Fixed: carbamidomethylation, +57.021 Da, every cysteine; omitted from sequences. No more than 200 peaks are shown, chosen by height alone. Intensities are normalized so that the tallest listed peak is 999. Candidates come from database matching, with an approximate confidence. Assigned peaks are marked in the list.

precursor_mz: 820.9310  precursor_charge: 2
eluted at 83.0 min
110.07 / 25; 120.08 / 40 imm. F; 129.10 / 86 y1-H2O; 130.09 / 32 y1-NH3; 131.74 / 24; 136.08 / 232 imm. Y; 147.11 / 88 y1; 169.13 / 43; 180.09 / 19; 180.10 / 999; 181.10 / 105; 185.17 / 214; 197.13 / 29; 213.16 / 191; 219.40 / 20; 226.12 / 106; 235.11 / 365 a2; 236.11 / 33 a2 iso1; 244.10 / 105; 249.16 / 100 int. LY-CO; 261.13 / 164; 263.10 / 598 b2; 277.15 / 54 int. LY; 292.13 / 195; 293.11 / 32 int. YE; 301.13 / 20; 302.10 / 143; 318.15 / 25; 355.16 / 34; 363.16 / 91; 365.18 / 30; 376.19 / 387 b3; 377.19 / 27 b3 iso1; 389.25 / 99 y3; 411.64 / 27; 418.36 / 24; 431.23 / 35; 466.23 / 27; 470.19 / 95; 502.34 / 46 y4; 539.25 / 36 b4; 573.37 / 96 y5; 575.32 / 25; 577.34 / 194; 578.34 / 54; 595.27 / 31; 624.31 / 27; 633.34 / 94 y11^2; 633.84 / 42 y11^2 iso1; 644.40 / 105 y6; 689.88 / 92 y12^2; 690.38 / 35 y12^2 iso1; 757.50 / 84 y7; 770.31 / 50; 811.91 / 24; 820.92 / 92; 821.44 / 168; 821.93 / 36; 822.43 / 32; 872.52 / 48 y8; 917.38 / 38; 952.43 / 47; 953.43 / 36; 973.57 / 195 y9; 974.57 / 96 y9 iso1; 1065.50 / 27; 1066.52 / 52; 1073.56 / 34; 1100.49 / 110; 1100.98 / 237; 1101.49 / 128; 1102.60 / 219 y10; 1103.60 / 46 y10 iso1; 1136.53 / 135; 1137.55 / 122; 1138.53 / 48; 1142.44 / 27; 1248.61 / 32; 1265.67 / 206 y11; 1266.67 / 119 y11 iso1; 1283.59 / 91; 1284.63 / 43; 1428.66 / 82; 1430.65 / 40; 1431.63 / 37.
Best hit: DFLYETDIAAINKK - 0.99
Modified residues: none
Mass error: +1.0 ppm
Share of listed intensity explained: 43%
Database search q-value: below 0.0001
Source protein: Phosphopantetheine adenylyltransferase (coaD, A0A3Q8C9T2)
Location: 94-107
Protein's organism: Liquorilactobacillus hordei
Measured neutral mass: 1639.847 Da
Order not fixed by the main ion series: D1-F2, N12-K13

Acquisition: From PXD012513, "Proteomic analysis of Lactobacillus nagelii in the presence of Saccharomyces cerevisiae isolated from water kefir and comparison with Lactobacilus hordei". Label-free proteomics of water kefir lactic acid bacteria (Lactobacillus nagelii and Lactobacillus hordei) grown alone or in co-culture with Saccharomyces cerevisiae, to predict metabolic exchange between bacteria and yeast. Cultures were grown in water kefir medium for 10 h in triplicate; this dataset holds a single-culture L. hordei run. Conditions of this sample: organism: Liquorilactobacillus hordei; strain: TMW 1.1822; material: whole culture cells; treatment: none (single culture); time: 10 hour; medium: water kefir medium. Digestion: trypsin. The mass spectrometer used was Q Exactive HF, with HCD as the fragmentation method.